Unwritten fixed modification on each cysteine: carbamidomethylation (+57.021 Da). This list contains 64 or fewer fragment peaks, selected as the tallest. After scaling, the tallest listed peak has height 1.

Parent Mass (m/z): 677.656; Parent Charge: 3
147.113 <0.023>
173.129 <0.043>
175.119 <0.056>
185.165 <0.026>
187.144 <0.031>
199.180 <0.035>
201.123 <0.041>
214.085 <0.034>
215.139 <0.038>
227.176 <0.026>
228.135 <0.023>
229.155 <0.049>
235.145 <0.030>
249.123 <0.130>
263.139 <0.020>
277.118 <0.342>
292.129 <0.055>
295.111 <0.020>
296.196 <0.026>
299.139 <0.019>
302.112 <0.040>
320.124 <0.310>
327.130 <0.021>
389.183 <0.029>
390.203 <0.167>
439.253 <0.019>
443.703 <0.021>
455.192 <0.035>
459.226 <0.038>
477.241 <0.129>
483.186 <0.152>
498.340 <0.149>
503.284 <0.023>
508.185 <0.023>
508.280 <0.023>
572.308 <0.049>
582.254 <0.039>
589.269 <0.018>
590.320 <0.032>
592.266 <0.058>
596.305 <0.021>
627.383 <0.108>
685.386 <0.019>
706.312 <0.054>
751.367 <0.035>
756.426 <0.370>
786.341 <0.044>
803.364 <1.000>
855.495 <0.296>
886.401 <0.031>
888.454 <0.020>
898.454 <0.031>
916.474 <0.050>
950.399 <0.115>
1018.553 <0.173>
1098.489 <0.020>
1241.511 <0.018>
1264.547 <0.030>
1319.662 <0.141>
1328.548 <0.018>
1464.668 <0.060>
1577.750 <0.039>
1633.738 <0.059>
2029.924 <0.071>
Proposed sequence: FEILSLSGSFM(+15.99)PNDSGGTR
Match confidence: firm, 99%
Mods: oxidation on M11; Matched intensity: 52%; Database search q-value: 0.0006
Matched peaks:
147.113 <0.023> [unknown]
173.129 <0.043> [int. LS-CO]
175.119 <0.056> [y1]
185.165 <0.026> [unknown]
187.144 <0.031> [unknown]
199.180 <0.035> [int. IL-CO]
201.123 <0.041> [int. LS]
214.085 <0.034> [unknown]
215.139 <0.038> [unknown]
227.176 <0.026> [int. IL]
228.135 <0.023> [unknown]
229.155 <0.049> [unknown]
235.145 <0.030> [unknown]
249.123 <0.130> [a2]
263.139 <0.020> [unknown]
277.118 <0.342> [b2]
292.129 <0.055> [int. GSF]
295.111 <0.020> [int. FM(+15.99)]
296.196 <0.026> [unknown]
299.139 <0.019> [unknown]
302.112 <0.040> [unknown]
320.124 <0.310> [unknown]
327.130 <0.021> [int. PND]
389.183 <0.029> [unknown]
390.203 <0.167> [b3]
439.253 <0.019> [unknown]
443.703 <0.021> [unknown]
455.192 <0.035> [unknown]
459.226 <0.038> [y5-H2O]
477.241 <0.129> [y5]
483.186 <0.152> [unknown]
498.340 <0.149> [unknown]
503.284 <0.023> [b4]
508.185 <0.023> [unknown]
508.280 <0.023> [unknown]
572.308 <0.049> [b5-H2O]
582.254 <0.039> [unknown]
589.269 <0.018> [unknown]
590.320 <0.032> [b5]
592.266 <0.058> [y6]
596.305 <0.021> [unknown]
627.383 <0.108> [unknown]
685.386 <0.019> [b6-H2O]
706.312 <0.054> [y7]
751.367 <0.035> [unknown]
756.426 <0.370> [unknown]
786.341 <0.044> [y8-NH3]
803.364 <1.000> [y8]
855.495 <0.296> [unknown]
886.401 <0.031> [y9-CH4SO]
888.454 <0.020> [unknown]
898.454 <0.031> [unknown]
916.474 <0.050> [b9-H2O]
950.399 <0.115> [y9]
1018.553 <0.173> [unknown]
1098.489 <0.020> [unknown]
1241.511 <0.018> [y12]
1264.547 <0.030> [y13-CH4SO]
1319.662 <0.141> [unknown]
1328.548 <0.018> [y13]
1464.668 <0.060> [y15-CH4SO]
1577.750 <0.039> [y16-CH4SO]
1633.738 <0.059> [unknown]
2029.924 <0.071> [unknown]

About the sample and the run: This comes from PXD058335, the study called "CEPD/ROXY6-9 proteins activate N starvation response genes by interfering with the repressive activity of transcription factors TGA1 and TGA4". The sample analysed here came from Arabidopsis thaliana. Sample conditions: strain: Col-0; material: root; treatment: biotin 150 µM, 1 h; extract: streptavidin pull-down of biotinylated proteins. The sample was digested using trypsin. Source instrument: Q Exactive HF. These are deconvoluted peaks, so an ion of higher charge, the precursor included, can appear at its 1+ m/z.